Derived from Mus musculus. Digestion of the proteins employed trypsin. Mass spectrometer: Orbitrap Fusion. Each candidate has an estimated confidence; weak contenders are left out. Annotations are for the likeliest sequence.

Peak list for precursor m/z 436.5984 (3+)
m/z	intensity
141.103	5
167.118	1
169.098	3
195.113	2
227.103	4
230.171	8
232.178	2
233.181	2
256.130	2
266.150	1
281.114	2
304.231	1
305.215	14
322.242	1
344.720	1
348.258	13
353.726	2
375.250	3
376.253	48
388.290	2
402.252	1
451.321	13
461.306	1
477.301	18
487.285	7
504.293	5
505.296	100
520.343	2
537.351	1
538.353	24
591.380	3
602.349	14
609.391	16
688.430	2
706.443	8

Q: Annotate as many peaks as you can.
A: 141.103 [int. PA-CO]; 167.118 [int. PP-CO]; 169.098 [int. PA]; 195.113 [int. PP]; 227.103 [int. EP]; 256.130 [int. PAS]; 266.150 [int. PPA]; 305.215 [tag ion]; 344.720 [y(4)-H2O 2+]; 348.258 [a(1)]; 353.726 [y(4) 2+]; 376.253 [b(1)]; 402.252 [y(5) 2+]; 451.321 [y(1)]; 477.301 [a(2)]; 487.285 [b(2)-H2O]; 505.296 [b(2)]; 520.343 [y(2)-H2O]; 538.353 [y(2)]; 591.380 [y(3)-H2O]; 602.349 [b(3)]; 609.391 [y(3)]; 688.430 [y(4)-H2O]; 706.443 [y(4)]

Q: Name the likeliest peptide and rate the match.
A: {"[TMTpro]-AEPPASK[TMTpro]": "99%"}

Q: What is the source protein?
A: Receptor expression-enhancing protein 2 (Reep2, Q8VCD6), residues 231 to 237.